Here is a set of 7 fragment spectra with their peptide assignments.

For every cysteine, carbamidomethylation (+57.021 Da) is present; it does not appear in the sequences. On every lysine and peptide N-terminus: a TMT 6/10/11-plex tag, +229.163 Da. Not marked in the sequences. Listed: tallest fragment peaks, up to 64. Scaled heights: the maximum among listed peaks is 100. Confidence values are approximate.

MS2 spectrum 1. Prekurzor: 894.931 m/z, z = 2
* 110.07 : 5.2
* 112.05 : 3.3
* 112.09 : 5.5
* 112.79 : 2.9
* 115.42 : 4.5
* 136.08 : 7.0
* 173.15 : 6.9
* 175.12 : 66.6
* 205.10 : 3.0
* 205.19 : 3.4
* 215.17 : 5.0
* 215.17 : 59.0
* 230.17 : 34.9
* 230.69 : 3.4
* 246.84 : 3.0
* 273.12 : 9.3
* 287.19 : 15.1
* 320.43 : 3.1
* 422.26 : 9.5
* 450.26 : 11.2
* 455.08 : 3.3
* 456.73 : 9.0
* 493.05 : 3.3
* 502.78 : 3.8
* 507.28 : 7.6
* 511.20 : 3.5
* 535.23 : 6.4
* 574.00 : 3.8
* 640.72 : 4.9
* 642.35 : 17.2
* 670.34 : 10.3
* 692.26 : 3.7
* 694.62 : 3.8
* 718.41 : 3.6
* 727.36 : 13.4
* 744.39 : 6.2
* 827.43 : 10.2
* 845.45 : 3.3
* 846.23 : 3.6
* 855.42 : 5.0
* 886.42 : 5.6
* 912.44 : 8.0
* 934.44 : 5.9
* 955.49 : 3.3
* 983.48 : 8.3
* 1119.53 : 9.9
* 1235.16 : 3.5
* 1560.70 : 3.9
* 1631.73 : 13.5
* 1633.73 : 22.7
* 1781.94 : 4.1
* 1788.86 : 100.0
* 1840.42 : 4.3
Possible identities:
#1 GYGYGQGAGTLNMDR (0.99)
Explained intensity: 64%
From protein: Cysteine and glycine-rich protein 2 (CSRP2, Q16527)
Peak assignments:
* 110.07 : 5.2 [none]
* 112.05 : 3.3 [none]
* 112.09 : 5.5 [imm. R-NH3]
* 112.79 : 2.9 [none]
* 115.42 : 4.5 [none]
* 136.08 : 7.0 [imm. Y]
* 173.15 : 6.9 [none]
* 175.12 : 66.6 [y1+]
* 205.10 : 3.0 [none]
* 205.19 : 3.4 [none]
* 215.17 : 5.0 [none]
* 215.17 : 59.0 [none]
* 230.17 : 34.9 [whole tag]
* 230.69 : 3.4 [none]
* 246.84 : 3.0 [none]
* 273.12 : 9.3 [y2-NH3+]
* 287.19 : 15.1 [b1+]
* 320.43 : 3.1 [none]
* 422.26 : 9.5 [a2+]
* 450.26 : 11.2 [b2+]
* 455.08 : 3.3 [none]
* 456.73 : 9.0 [none]
* 493.05 : 3.3 [none]
* 502.78 : 3.8 [none]
* 507.28 : 7.6 [b3+]
* 511.20 : 3.5 [none]
* 535.23 : 6.4 [y4+]
* 574.00 : 3.8 [none]
* 640.72 : 4.9 [none]
* 642.35 : 17.2 [a4+]
* 670.34 : 10.3 [b4+]
* 692.26 : 3.7 [none]
* 694.62 : 3.8 [none]
* 718.41 : 3.6 [none]
* 727.36 : 13.4 [b5+]
* 744.39 : 6.2 [none]
* 827.43 : 10.2 [a6+]
* 845.45 : 3.3 [none]
* 846.23 : 3.6 [none]
* 855.42 : 5.0 [b6+]
* 886.42 : 5.6 [precursor-NH3++]
* 912.44 : 8.0 [b7+]
* 934.44 : 5.9 [y9+]
* 955.49 : 3.3 [a8+]
* 983.48 : 8.3 [b8+]
* 1119.53 : 9.9 [y11+]
* 1235.16 : 3.5 [none]
* 1560.70 : 3.9 [none]
* 1631.73 : 13.5 [none]
* 1633.73 : 22.7 [none]
* 1781.94 : 4.1 [none]
* 1788.86 : 100.0 [precursor+]
* 1840.42 : 4.3 [none]

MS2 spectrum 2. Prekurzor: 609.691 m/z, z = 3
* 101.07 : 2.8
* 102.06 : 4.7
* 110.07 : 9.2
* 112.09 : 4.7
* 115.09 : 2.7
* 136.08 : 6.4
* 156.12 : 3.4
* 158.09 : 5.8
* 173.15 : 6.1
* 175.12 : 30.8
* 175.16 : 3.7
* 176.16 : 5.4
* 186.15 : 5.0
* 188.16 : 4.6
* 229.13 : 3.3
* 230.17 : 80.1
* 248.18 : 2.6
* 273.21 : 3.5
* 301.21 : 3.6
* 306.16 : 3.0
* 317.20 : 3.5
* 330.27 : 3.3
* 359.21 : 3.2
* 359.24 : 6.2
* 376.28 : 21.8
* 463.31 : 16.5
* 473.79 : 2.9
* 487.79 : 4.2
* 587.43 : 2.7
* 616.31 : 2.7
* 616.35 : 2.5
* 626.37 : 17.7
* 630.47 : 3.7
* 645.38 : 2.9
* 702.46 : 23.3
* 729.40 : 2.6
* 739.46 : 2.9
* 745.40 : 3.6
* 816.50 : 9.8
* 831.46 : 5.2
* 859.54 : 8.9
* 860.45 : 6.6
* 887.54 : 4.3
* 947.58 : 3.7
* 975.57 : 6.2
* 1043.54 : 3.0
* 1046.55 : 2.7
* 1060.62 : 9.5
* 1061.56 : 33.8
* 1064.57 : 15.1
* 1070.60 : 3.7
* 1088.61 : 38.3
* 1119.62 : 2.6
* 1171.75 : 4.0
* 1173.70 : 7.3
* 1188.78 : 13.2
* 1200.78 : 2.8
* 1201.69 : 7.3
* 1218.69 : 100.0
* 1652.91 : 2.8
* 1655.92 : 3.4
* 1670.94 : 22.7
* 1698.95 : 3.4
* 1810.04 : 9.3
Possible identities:
#1 KDNASNIYSK (0.99)
Explained intensity: 41%
From protein: Golgin subfamily A member 5 (GOLGA5, Q8TBA6)
Peak assignments:
* 101.07 : 2.8 [none]
* 102.06 : 4.7 [none]
* 110.07 : 9.2 [none]
* 112.09 : 4.7 [none]
* 115.09 : 2.7 [none]
* 136.08 : 6.4 [imm. Y]
* 156.12 : 3.4 [none]
* 158.09 : 5.8 [none]
* 173.15 : 6.1 [none]
* 175.12 : 30.8 [none]
* 175.16 : 3.7 [none]
* 176.16 : 5.4 [none]
* 186.15 : 5.0 [none]
* 188.16 : 4.6 [none]
* 229.13 : 3.3 [none]
* 230.17 : 80.1 [whole tag]
* 248.18 : 2.6 [none]
* 273.21 : 3.5 [none]
* 301.21 : 3.6 [none]
* 306.16 : 3.0 [none]
* 317.20 : 3.5 [none]
* 330.27 : 3.3 [none]
* 359.21 : 3.2 [none]
* 359.24 : 6.2 [none]
* 376.28 : 21.8 [y1+]
* 463.31 : 16.5 [y2+]
* 473.79 : 2.9 [none]
* 487.79 : 4.2 [b5++]
* 587.43 : 2.7 [b1+]
* 616.31 : 2.7 [none]
* 616.35 : 2.5 [none]
* 626.37 : 17.7 [y3+]
* 630.47 : 3.7 [none]
* 645.38 : 2.9 [none]
* 702.46 : 23.3 [b2+]
* 729.40 : 2.6 [none]
* 739.46 : 2.9 [y4+]
* 745.40 : 3.6 [none]
* 816.50 : 9.8 [b3+]
* 831.46 : 5.2 [none]
* 859.54 : 8.9 [a4+]
* 860.45 : 6.6 [none]
* 887.54 : 4.3 [b4+]
* 947.58 : 3.7 [none]
* 975.57 : 6.2 [none]
* 1043.54 : 3.0 [none]
* 1046.55 : 2.7 [none]
* 1060.62 : 9.5 [a6+]
* 1061.56 : 33.8 [none]
* 1064.57 : 15.1 [none]
* 1070.60 : 3.7 [b6-H2O+]
* 1088.61 : 38.3 [b6+]
* 1119.62 : 2.6 [none]
* 1171.75 : 4.0 [none]
* 1173.70 : 7.3 [a7+]
* 1188.78 : 13.2 [none]
* 1200.78 : 2.8 [none]
* 1201.69 : 7.3 [b7+]
* 1218.69 : 100.0 [none]
* 1652.91 : 2.8 [none]
* 1655.92 : 3.4 [none]
* 1670.94 : 22.7 [none]
* 1698.95 : 3.4 [none]
* 1810.04 : 9.3 [none]

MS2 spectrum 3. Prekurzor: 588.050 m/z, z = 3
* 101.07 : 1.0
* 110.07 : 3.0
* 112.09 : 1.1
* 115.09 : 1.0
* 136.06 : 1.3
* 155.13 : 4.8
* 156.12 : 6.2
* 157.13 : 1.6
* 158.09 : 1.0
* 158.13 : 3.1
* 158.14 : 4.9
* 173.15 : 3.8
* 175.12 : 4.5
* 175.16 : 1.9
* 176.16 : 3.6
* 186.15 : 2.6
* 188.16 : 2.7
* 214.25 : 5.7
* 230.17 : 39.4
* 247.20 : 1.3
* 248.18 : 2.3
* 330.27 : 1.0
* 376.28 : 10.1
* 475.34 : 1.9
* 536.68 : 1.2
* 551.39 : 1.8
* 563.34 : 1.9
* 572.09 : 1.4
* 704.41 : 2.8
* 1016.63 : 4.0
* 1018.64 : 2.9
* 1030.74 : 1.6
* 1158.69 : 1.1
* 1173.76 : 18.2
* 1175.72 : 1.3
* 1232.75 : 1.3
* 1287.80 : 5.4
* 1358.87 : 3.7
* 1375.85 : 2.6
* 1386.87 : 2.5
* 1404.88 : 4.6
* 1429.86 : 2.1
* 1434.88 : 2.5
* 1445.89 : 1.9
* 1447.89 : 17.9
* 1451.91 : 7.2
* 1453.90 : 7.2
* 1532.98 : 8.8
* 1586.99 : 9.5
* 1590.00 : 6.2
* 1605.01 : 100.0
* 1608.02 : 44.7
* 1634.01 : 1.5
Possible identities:
#1 KNKDNVK (0.90)
Explained intensity: 23%
From protein: Large ribosomal subunit protein eL38 (RPL38, P63173)
Peak assignments:
* 101.07 : 1.0 [none]
* 110.07 : 3.0 [none]
* 112.09 : 1.1 [none]
* 115.09 : 1.0 [none]
* 136.06 : 1.3 [none]
* 155.13 : 4.8 [none]
* 156.12 : 6.2 [none]
* 157.13 : 1.6 [none]
* 158.09 : 1.0 [none]
* 158.13 : 3.1 [none]
* 158.14 : 4.9 [none]
* 173.15 : 3.8 [none]
* 175.12 : 4.5 [none]
* 175.16 : 1.9 [none]
* 176.16 : 3.6 [none]
* 186.15 : 2.6 [none]
* 188.16 : 2.7 [none]
* 214.25 : 5.7 [none]
* 230.17 : 39.4 [whole tag]
* 247.20 : 1.3 [none]
* 248.18 : 2.3 [none]
* 330.27 : 1.0 [none]
* 376.28 : 10.1 [y1+]
* 475.34 : 1.9 [y2+]
* 536.68 : 1.2 [none]
* 551.39 : 1.8 [none]
* 563.34 : 1.9 [none]
* 572.09 : 1.4 [none]
* 704.41 : 2.8 [y4+]
* 1016.63 : 4.0 [none]
* 1018.64 : 2.9 [none]
* 1030.74 : 1.6 [a3+]
* 1158.69 : 1.1 [y6-NH3+]
* 1173.76 : 18.2 [b4+]
* 1175.72 : 1.3 [y6+]
* 1232.75 : 1.3 [none]
* 1287.80 : 5.4 [b5+]
* 1358.87 : 3.7 [a6+]
* 1375.85 : 2.6 [none]
* 1386.87 : 2.5 [b6+]
* 1404.88 : 4.6 [none]
* 1429.86 : 2.1 [none]
* 1434.88 : 2.5 [none]
* 1445.89 : 1.9 [none]
* 1447.89 : 17.9 [none]
* 1451.91 : 7.2 [none]
* 1453.90 : 7.2 [none]
* 1532.98 : 8.8 [none]
* 1586.99 : 9.5 [none]
* 1590.00 : 6.2 [none]
* 1605.01 : 100.0 [none]
* 1608.02 : 44.7 [none]
* 1634.01 : 1.5 [none]

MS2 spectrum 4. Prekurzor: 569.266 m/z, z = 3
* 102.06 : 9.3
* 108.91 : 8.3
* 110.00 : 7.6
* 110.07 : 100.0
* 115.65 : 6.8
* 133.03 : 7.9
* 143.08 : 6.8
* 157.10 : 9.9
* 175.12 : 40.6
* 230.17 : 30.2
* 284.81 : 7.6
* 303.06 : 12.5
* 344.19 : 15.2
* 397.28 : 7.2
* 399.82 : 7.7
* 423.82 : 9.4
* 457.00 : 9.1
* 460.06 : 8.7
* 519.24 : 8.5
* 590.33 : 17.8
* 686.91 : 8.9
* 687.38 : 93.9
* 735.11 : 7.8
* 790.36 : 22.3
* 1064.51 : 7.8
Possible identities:
#1 CEM(ox)SEHPSQTVR (0.90)
Explained intensity: 67%
From protein: Leucine-rich repeat flightless-interacting protein 1 (LRRFIP1, Q32MZ4)
Peak assignments:
* 102.06 : 9.3 [imm. E]
* 108.91 : 8.3 [none]
* 110.00 : 7.6 [none]
* 110.07 : 100.0 [imm. H]
* 115.65 : 6.8 [none]
* 133.03 : 7.9 [none]
* 143.08 : 6.8 [none]
* 157.10 : 9.9 [none]
* 175.12 : 40.6 [y1+]
* 230.17 : 30.2 [whole tag]
* 284.81 : 7.6 [none]
* 303.06 : 12.5 [none]
* 344.19 : 15.2 [y6++]
* 397.28 : 7.2 [none]
* 399.82 : 7.7 [none]
* 423.82 : 9.4 [none]
* 457.00 : 9.1 [none]
* 460.06 : 8.7 [none]
* 519.24 : 8.5 [b2+]
* 590.33 : 17.8 [y5+]
* 686.91 : 8.9 [none]
* 687.38 : 93.9 [y6+]
* 735.11 : 7.8 [none]
* 790.36 : 22.3 [none]
* 1064.51 : 7.8 [none]

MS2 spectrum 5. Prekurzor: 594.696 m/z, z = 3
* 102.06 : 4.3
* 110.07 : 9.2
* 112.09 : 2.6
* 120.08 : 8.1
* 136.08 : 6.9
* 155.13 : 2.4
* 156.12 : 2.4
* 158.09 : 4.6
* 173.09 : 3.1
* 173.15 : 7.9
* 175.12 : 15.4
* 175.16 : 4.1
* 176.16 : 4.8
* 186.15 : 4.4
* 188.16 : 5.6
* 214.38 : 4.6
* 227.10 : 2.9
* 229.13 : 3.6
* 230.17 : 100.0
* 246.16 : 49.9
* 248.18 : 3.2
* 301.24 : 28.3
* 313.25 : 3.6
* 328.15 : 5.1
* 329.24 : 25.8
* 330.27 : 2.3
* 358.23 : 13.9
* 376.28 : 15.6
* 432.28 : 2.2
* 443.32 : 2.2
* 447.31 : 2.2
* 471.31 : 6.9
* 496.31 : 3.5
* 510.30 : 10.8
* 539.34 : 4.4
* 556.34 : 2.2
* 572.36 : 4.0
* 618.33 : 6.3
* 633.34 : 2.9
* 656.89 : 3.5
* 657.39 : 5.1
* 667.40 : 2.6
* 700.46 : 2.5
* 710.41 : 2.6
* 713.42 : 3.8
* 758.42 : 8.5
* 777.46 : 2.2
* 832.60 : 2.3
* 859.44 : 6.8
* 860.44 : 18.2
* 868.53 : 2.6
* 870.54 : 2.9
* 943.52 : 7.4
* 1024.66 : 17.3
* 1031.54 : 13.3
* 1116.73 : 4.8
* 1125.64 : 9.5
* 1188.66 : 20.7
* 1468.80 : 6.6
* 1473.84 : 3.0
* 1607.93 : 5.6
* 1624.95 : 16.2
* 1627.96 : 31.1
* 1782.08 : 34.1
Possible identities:
#1 QITADKQYK (0.85)
Explained intensity: 35%
From protein: ADP/ATP translocase 2 (SLC25A5, P05141)
Peak assignments:
* 102.06 : 4.3 [none]
* 110.07 : 9.2 [none]
* 112.09 : 2.6 [none]
* 120.08 : 8.1 [none]
* 136.08 : 6.9 [imm. Y]
* 155.13 : 2.4 [none]
* 156.12 : 2.4 [none]
* 158.09 : 4.6 [none]
* 173.09 : 3.1 [none]
* 173.15 : 7.9 [none]
* 175.12 : 15.4 [none]
* 175.16 : 4.1 [none]
* 176.16 : 4.8 [none]
* 186.15 : 4.4 [none]
* 188.16 : 5.6 [none]
* 214.38 : 4.6 [none]
* 227.10 : 2.9 [none]
* 229.13 : 3.6 [none]
* 230.17 : 100.0 [whole tag]
* 246.16 : 49.9 [none]
* 248.18 : 3.2 [none]
* 301.24 : 28.3 [none]
* 313.25 : 3.6 [none]
* 328.15 : 5.1 [none]
* 329.24 : 25.8 [none]
* 330.27 : 2.3 [none]
* 358.23 : 13.9 [b1+]
* 376.28 : 15.6 [y1+]
* 432.28 : 2.2 [none]
* 443.32 : 2.2 [a2+]
* 447.31 : 2.2 [none]
* 471.31 : 6.9 [b2+]
* 496.31 : 3.5 [none]
* 510.30 : 10.8 [none]
* 539.34 : 4.4 [y2+]
* 556.34 : 2.2 [none]
* 572.36 : 4.0 [b3+]
* 618.33 : 6.3 [none]
* 633.34 : 2.9 [none]
* 656.89 : 3.5 [none]
* 657.39 : 5.1 [none]
* 667.40 : 2.6 [y3+]
* 700.46 : 2.5 [none]
* 710.41 : 2.6 [none]
* 713.42 : 3.8 [none]
* 758.42 : 8.5 [b5+]
* 777.46 : 2.2 [none]
* 832.60 : 2.3 [none]
* 859.44 : 6.8 [none]
* 860.44 : 18.2 [none]
* 868.53 : 2.6 [none]
* 870.54 : 2.9 [none]
* 943.52 : 7.4 [none]
* 1024.66 : 17.3 [y4+]
* 1031.54 : 13.3 [none]
* 1116.73 : 4.8 [none]
* 1125.64 : 9.5 [none]
* 1188.66 : 20.7 [none]
* 1468.80 : 6.6 [none]
* 1473.84 : 3.0 [none]
* 1607.93 : 5.6 [none]
* 1624.95 : 16.2 [none]
* 1627.96 : 31.1 [none]
* 1782.08 : 34.1 [precursor+]

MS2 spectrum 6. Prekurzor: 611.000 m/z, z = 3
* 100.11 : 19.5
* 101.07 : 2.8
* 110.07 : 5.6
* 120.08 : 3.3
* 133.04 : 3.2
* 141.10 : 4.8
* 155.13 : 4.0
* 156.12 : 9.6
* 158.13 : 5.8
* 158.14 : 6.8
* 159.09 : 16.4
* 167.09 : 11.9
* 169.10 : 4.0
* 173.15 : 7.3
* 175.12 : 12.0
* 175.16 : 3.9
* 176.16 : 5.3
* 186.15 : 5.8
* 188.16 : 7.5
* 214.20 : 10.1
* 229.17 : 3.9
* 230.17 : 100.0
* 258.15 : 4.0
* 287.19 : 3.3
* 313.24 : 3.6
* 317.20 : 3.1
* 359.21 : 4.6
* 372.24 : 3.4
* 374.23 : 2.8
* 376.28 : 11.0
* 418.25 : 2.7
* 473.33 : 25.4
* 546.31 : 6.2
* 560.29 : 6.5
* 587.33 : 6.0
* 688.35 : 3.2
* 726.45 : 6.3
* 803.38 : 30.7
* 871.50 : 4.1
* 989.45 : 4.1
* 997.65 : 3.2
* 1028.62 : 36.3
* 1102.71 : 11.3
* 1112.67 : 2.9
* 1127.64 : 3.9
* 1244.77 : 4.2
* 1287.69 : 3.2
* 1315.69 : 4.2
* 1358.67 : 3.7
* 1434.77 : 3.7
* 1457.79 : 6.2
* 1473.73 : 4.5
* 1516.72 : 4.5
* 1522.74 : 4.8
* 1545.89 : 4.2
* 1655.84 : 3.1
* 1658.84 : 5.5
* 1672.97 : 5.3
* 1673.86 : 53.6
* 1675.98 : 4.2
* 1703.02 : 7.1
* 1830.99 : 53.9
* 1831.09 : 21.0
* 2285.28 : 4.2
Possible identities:
#1 GSGEQDWVNRPK (0.99)
Explained intensity: 49%
From protein: Interferon regulatory factor 2-binding protein 2 (IRF2BP2, Q7Z5L9)
Peak assignments:
* 100.11 : 19.5 [none]
* 101.07 : 2.8 [imm. Q]
* 110.07 : 5.6 [none]
* 120.08 : 3.3 [none]
* 133.04 : 3.2 [none]
* 141.10 : 4.8 [none]
* 155.13 : 4.0 [none]
* 156.12 : 9.6 [none]
* 158.13 : 5.8 [none]
* 158.14 : 6.8 [none]
* 159.09 : 16.4 [imm. W]
* 167.09 : 11.9 [none]
* 169.10 : 4.0 [none]
* 173.15 : 7.3 [none]
* 175.12 : 12.0 [none]
* 175.16 : 3.9 [none]
* 176.16 : 5.3 [none]
* 186.15 : 5.8 [none]
* 188.16 : 7.5 [none]
* 214.20 : 10.1 [none]
* 229.17 : 3.9 [none]
* 230.17 : 100.0 [whole tag]
* 258.15 : 4.0 [none]
* 287.19 : 3.3 [b1+]
* 313.24 : 3.6 [none]
* 317.20 : 3.1 [none]
* 359.21 : 4.6 [none]
* 372.24 : 3.4 [y4++]
* 374.23 : 2.8 [b2+]
* 376.28 : 11.0 [y1+]
* 418.25 : 2.7 [none]
* 473.33 : 25.4 [y2+]
* 546.31 : 6.2 [none]
* 560.29 : 6.5 [b4+]
* 587.33 : 6.0 [none]
* 688.35 : 3.2 [b5+]
* 726.45 : 6.3 [y4-NH3+]
* 803.38 : 30.7 [b6+]
* 871.50 : 4.1 [none]
* 989.45 : 4.1 [b7+]
* 997.65 : 3.2 [none]
* 1028.62 : 36.3 [y6+]
* 1102.71 : 11.3 [none]
* 1112.67 : 2.9 [none]
* 1127.64 : 3.9 [none]
* 1244.77 : 4.2 [none]
* 1287.69 : 3.2 [none]
* 1315.69 : 4.2 [none]
* 1358.67 : 3.7 [b10+]
* 1434.77 : 3.7 [none]
* 1457.79 : 6.2 [y10+]
* 1473.73 : 4.5 [none]
* 1516.72 : 4.5 [none]
* 1522.74 : 4.8 [none]
* 1545.89 : 4.2 [none]
* 1655.84 : 3.1 [none]
* 1658.84 : 5.5 [none]
* 1672.97 : 5.3 [none]
* 1673.86 : 53.6 [none]
* 1675.98 : 4.2 [none]
* 1703.02 : 7.1 [none]
* 1830.99 : 53.9 [precursor+]
* 1831.09 : 21.0 [none]
* 2285.28 : 4.2 [none]

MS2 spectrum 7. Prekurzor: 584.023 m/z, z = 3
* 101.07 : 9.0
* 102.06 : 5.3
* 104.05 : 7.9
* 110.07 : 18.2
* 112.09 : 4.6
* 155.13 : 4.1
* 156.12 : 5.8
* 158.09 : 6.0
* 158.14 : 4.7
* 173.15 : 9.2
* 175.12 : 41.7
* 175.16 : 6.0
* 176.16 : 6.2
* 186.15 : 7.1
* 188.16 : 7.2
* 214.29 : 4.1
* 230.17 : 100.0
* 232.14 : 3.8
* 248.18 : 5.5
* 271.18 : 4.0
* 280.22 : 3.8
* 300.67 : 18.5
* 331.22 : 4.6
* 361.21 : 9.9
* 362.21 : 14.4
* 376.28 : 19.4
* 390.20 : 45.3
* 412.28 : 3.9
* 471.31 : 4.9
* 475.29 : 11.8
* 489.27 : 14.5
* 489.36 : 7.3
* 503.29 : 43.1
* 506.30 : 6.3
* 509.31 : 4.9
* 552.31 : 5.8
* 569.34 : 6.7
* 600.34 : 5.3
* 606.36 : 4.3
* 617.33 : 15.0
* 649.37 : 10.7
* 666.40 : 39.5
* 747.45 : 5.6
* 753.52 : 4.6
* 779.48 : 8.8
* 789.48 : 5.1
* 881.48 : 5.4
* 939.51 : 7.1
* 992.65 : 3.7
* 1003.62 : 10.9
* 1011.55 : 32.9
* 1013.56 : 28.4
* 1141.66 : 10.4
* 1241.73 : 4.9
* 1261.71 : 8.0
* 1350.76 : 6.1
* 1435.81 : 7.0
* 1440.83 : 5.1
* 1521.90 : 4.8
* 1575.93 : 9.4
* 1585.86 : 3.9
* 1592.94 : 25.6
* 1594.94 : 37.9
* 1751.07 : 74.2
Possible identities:
#1 TSLKDEELK (0.90)
Explained intensity: 19%
From protein: Protein unc-13 homolog B (UNC13B, O14795)
Peak assignments:
* 101.07 : 9.0 [none]
* 102.06 : 5.3 [imm. E]
* 104.05 : 7.9 [none]
* 110.07 : 18.2 [none]
* 112.09 : 4.6 [none]
* 155.13 : 4.1 [none]
* 156.12 : 5.8 [none]
* 158.09 : 6.0 [none]
* 158.14 : 4.7 [none]
* 173.15 : 9.2 [none]
* 175.12 : 41.7 [none]
* 175.16 : 6.0 [none]
* 176.16 : 6.2 [none]
* 186.15 : 7.1 [none]
* 188.16 : 7.2 [none]
* 214.29 : 4.1 [none]
* 230.17 : 100.0 [whole tag]
* 232.14 : 3.8 [none]
* 248.18 : 5.5 [none]
* 271.18 : 4.0 [none]
* 280.22 : 3.8 [none]
* 300.67 : 18.5 [none]
* 331.22 : 4.6 [b1+]
* 361.21 : 9.9 [none]
* 362.21 : 14.4 [none]
* 376.28 : 19.4 [y1+]
* 390.20 : 45.3 [none]
* 412.28 : 3.9 [none]
* 471.31 : 4.9 [none]
* 475.29 : 11.8 [none]
* 489.27 : 14.5 [none]
* 489.36 : 7.3 [y2+]
* 503.29 : 43.1 [none]
* 506.30 : 6.3 [none]
* 509.31 : 4.9 [none]
* 552.31 : 5.8 [none]
* 569.34 : 6.7 [none]
* 600.34 : 5.3 [none]
* 606.36 : 4.3 [none]
* 617.33 : 15.0 [none]
* 649.37 : 10.7 [none]
* 666.40 : 39.5 [none]
* 747.45 : 5.6 [y4+]
* 753.52 : 4.6 [none]
* 779.48 : 8.8 [none]
* 789.48 : 5.1 [none]
* 881.48 : 5.4 [none]
* 939.51 : 7.1 [none]
* 992.65 : 3.7 [none]
* 1003.62 : 10.9 [b5+]
* 1011.55 : 32.9 [none]
* 1013.56 : 28.4 [none]
* 1141.66 : 10.4 [none]
* 1241.73 : 4.9 [none]
* 1261.71 : 8.0 [b7+]
* 1350.76 : 6.1 [none]
* 1435.81 : 7.0 [none]
* 1440.83 : 5.1 [none]
* 1521.90 : 4.8 [none]
* 1575.93 : 9.4 [none]
* 1585.86 : 3.9 [none]
* 1592.94 : 25.6 [none]
* 1594.94 : 37.9 [none]
* 1751.07 : 74.2 [none]

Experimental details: Organism of origin: Homo sapiens. Peptides were generated by digestion with trypsin. Instrument for these spectra: Q Exactive HF-X. The peak lists were processed by MaxQuant, which moves fragments of known charge to their 1+ m/z.